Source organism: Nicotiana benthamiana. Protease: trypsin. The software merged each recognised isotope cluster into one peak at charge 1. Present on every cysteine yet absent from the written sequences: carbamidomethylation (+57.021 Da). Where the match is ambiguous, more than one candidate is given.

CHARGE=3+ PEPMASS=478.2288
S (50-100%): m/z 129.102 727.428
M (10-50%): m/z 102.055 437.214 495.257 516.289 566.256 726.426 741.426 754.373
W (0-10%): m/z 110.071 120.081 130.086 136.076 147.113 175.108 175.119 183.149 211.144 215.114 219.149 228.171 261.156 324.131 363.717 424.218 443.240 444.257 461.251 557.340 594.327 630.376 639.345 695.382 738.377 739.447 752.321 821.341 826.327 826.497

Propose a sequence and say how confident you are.
HGEIEEGSVAYNK
Estimated confidence: 0.99

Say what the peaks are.
147.113 is y1, 261.156 is y2, 424.218 is y3, 495.257 is y4, 594.327 is y5, 738.377 is y7, 324.131 is b3, 437.214 is b4, 566.256 is b5, 752.321 is b7, 129.102 is y1-H2O, 130.086 is y1-NH3, 821.341 is b8-H2O, 102.055 is E immonium, 110.071 is H immonium, 136.076 is Y immonium

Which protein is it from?
UBP1-associated protein 2C-like (LOC104246524, A0A1U7YN22, Nicotiana sylvestris), residues 198 to 210 (not unique: other genes encoding it, 1).